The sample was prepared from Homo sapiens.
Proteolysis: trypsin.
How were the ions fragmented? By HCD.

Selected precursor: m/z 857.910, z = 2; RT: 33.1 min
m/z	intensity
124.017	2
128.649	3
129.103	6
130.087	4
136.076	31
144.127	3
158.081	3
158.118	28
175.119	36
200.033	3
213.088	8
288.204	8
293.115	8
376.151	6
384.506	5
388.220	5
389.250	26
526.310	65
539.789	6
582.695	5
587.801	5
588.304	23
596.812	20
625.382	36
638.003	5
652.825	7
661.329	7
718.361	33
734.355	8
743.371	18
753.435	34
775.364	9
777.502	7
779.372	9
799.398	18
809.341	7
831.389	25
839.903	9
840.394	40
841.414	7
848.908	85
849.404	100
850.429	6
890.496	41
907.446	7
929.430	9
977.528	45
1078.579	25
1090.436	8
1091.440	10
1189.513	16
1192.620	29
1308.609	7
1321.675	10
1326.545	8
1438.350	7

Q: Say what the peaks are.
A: 136.076 [Imm-Y] | 175.119 [y1] | 213.088 [b2-H2O] | 288.204 [y2] | 293.115 [YE internal] | 376.151 [b3-H2O] | 389.250 [y3] | 526.310 [y4] | 539.789 [y9++] | 587.801 [y10-H2O++] | 588.304 [y10-NH3++] | 596.812 [y10++] | 625.382 [y5] | 652.825 [y11-NH3++] | 661.329 [y11++] | 734.355 [y12-NH3++] | 753.435 [y6] | 848.908 [prec-H2O++] | 849.404 [prec-NH3++] | 890.496 [y7] | 977.528 [y8] | 1078.579 [y9] | 1090.436 [b9] | 1091.440 [b9 isotope] | 1189.513 [b10] | 1192.620 [y10] | 1321.675 [y11]

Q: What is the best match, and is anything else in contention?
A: ETYENTSHQVHTLR (prob. 99%)

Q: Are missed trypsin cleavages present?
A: No site was missed.